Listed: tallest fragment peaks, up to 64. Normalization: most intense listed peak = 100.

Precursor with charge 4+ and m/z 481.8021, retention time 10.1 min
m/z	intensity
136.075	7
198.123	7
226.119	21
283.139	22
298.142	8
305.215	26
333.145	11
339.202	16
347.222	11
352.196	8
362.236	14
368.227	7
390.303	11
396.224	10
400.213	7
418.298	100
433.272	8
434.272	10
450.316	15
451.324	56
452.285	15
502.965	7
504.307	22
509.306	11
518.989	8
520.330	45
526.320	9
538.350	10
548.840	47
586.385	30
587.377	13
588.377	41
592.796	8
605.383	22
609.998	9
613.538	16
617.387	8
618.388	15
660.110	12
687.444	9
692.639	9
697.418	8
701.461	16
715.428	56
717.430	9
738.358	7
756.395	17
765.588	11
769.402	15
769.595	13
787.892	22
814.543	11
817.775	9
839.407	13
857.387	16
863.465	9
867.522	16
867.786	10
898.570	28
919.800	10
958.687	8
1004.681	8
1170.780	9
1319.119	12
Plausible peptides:
- [+304.2071]-LPAELGPQLLHK[+304.2071] - 0.99
Mods: a TMTpro tag on the N-terminus and a TMTpro tag on K12
Elemental formula: C77[13C]14H152N18[15N]4O22
Monoisotopic mass: 1923.1803 Da
Cleavages seen: 8 of 11
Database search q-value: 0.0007
From protein: COMM domain-containing protein 8 (COMMD8, Q9NX08)
Protein positions: 15-26
Protein's organism: Homo sapiens
Peak identities: 198.123 is int(PQ-CO), 226.119 is int(PQ), 283.139 is int(GPQ), 305.215 is intact tag, 339.202 is int(PQL), 347.222 is y6+++, 390.303 is a1, 396.224 is int(LGPQ), 418.298 is b1, 452.285 is int(PQLL), 502.965 is y11+++, 520.330 is y6++, 548.840 is y7++, 586.385 is b3, 588.377 is y2, 605.383 is y8++, 697.418 is b4-H2O, 701.461 is y3, 715.428 is b4, 814.543 is y4, 867.522 is b6-H2O

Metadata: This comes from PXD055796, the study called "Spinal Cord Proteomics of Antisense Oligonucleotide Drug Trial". The sample is from Homo sapiens. Conditions of this sample: run type: fraction series; material: spinal cord tissue; extract: high-pH reversed-phase peptide fraction; fraction: 23. Enzymatic digestion was performed using trypsin. MS instrument: Orbitrap Astral | fragmentation: HCD.